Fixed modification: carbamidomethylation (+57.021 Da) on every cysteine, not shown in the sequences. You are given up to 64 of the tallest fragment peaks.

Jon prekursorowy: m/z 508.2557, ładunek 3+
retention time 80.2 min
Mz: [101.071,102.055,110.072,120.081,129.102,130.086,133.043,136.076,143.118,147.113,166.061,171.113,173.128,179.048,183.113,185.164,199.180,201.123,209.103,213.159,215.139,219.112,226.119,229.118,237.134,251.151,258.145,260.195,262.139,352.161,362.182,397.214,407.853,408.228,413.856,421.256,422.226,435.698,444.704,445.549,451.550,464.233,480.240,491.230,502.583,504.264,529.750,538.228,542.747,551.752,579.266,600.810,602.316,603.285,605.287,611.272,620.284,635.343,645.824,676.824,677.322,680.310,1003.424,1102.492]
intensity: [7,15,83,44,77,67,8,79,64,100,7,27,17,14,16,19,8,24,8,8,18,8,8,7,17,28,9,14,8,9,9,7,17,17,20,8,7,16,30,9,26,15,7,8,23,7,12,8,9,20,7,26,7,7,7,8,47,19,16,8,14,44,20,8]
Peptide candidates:
* GLLHVDAHTDTTDK (confidence 99%)
Mods: none
Molecular formula: C64H103N19O24
Calculated monoisotopic mass: 1521.7423 Da
Precursor error: +1.9 ppm
Backbone bonds with an ion: 10 of 13
Source protein: Guanidino acid hydrolase, mitochondrial (AGMAT, Q9BSE5)
Protein positions: 180-193
Measured neutral mass: 1521.745 Da
Explained peaks:
- 110.072: H immonium
- 129.102: y1-H2O+
- 130.086: y1-NH3+
- 143.118: a2+
- 147.113: y1+
- 171.113: b2+
- 209.103: int. AH
- 237.134: int. HV
- 251.151: int. LH
- 262.139: y2+
- 352.161: int. HVD
- 413.856: y11+++
- 421.256: b4+
- 422.226: b8++
- 435.698: y8-H2O++
- 444.704: y8++
- 451.550: y12+++
- 464.233: y4+
- 502.583: precursor-NH3+++
- 542.747: y10-H2O++
- 551.752: y10++
- 579.266: y5+
- 611.272: y11-H2O++
- 620.284: y11++
- 635.343: b6+
- 676.824: y12++
- 680.310: y6+
- 1003.424: y9+
- 1102.492: y10+

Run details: The sample under study is from Homo sapiens. Sample conditions: material: colorectal tissue, microdissected cells (FFPE); clinical group: cancer. Fragment ions were generated by HCD.